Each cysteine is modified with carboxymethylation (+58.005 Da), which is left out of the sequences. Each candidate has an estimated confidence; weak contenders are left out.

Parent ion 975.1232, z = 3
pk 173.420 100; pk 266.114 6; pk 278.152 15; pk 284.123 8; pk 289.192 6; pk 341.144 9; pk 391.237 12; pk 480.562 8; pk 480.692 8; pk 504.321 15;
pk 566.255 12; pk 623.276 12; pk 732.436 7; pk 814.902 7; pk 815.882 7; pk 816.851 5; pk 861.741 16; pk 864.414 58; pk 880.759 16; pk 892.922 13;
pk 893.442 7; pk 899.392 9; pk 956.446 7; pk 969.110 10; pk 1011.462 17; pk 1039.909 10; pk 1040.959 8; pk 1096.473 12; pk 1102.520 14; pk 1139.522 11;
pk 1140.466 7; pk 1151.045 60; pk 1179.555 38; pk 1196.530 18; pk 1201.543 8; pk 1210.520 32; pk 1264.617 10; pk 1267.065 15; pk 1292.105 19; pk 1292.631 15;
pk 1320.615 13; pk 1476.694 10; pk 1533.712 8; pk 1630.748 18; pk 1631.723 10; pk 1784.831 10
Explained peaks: y2 = 278.152 | y3 = 391.237 | y4 = 504.321 | y6 = 732.436 | y10 = 1264.617 | y12 = 1476.694 | y13 = 1533.712 | y14 = 1630.748 | y14++ = 815.882 | y15++ = 864.414 | y16 = 1784.831 | y16++ = 892.922 | y20++ = 1102.520 | y21++ = 1151.045 | y22++ = 1179.555 | y24++ = 1292.105 | y25++ = 1320.615 | b3 = 284.123 | b4 = 341.144 | b6 = 566.255 | b7 = 623.276 | b11 = 1011.462 | b12 = 1139.522 | b13 = 1196.530 | b22++ = 1096.473 | b24++ = 1210.520 | b25++ = 1267.065 | b3-H2O = 266.114 | prec-H2O+++ = 969.110
What it could be: {"GPEGPQGPPGHQGPPGPDECEILDIIMK": "99%"}
Modified residues: only the fixed ones
Calculated mass: 2922.3528 Da
Mass error: -1.7 ppm
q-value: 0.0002
From protein: Collagen alpha-1(VI) chain (COL6A1, P12109)
Residues: 575-602
Taxon: Homo sapiens

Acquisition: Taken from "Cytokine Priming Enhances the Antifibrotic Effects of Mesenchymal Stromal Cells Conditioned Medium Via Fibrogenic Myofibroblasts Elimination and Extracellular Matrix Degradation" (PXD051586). The sample was prepared from Homo sapiens. Sample conditions: strain: adipose-derived mesenchymal stromal cells; material: conditioned medium; treatment: none (resting); extract: proteins retained on 3 kDa filter. Proteolysis was carried out with trypsin. Spectra were acquired on Orbitrap Fusion.